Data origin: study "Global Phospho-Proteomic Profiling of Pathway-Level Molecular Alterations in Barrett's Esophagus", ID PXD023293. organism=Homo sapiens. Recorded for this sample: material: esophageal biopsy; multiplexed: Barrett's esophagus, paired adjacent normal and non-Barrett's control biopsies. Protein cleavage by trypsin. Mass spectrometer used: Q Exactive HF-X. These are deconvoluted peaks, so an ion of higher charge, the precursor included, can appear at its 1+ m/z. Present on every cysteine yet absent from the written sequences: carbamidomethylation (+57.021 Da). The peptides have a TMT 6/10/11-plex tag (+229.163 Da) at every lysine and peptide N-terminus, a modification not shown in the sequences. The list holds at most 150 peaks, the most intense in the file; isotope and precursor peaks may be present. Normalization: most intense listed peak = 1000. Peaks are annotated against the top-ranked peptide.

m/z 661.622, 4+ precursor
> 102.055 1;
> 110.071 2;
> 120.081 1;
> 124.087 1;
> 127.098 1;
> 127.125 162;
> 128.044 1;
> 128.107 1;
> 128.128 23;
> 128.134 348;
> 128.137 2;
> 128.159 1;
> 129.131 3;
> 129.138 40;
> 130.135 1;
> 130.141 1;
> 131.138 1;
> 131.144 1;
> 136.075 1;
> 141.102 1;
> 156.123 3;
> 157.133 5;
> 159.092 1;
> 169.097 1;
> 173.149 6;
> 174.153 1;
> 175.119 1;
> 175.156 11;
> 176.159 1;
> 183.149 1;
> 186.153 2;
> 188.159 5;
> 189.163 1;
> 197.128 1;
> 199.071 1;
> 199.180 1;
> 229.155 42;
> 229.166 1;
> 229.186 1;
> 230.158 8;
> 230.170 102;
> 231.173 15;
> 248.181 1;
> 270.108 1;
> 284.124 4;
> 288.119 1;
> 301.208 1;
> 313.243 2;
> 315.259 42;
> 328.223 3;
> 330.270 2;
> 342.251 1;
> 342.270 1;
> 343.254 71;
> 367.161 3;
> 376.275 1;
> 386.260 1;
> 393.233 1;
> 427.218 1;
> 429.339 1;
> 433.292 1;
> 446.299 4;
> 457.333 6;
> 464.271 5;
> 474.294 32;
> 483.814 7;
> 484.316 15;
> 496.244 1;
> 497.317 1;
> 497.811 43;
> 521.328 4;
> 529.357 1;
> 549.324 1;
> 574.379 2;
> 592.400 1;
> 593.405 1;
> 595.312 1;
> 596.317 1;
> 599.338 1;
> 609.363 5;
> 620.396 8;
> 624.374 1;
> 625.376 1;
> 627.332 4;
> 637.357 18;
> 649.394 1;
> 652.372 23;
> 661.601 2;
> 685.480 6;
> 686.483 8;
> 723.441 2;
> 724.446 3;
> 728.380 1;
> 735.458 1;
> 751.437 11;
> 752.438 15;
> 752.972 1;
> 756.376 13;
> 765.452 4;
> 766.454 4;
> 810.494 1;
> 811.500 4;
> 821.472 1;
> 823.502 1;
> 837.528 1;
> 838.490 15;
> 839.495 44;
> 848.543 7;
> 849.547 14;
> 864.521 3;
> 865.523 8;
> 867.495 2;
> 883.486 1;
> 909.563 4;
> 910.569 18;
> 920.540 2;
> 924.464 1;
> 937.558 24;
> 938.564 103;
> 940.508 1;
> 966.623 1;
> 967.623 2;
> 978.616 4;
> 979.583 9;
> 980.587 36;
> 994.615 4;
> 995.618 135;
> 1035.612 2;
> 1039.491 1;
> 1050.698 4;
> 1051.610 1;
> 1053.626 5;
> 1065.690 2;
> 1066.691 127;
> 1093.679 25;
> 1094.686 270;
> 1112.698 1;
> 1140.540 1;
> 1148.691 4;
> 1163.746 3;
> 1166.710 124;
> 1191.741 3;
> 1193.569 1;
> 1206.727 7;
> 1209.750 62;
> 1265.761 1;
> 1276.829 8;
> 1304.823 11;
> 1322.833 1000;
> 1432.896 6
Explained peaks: 102.055 -> imm(E), 127.125 -> reporter ion, 128.128 -> reporter ion, 128.134 -> reporter ion, 128.137 -> reporter ion, 129.131 -> reporter ion, 129.138 -> reporter ion, 130.135 -> reporter ion, 130.141 -> reporter ion, 131.138 -> reporter ion, 131.144 -> reporter ion, 136.075 -> imm(Y), 230.170 -> intact tag, 231.173 -> intact tag M+1, 376.275 -> y(1), 393.233 -> b(1), 464.271 -> b(2), 599.338 -> a(3), 627.332 -> b(3), 728.380 -> a(4), 756.376 -> b(4), 924.464 -> b(6), 978.616 -> y(4), 1039.491 -> b(7), 1140.540 -> b(8), 1193.569 -> b(9)-H2O, 1206.727 -> y(6), 1432.896 -> y(8)
Suggested sequence: YAYEPADTALLLDNMKK 0.60
Precursor neutral mass: 2642.459 Da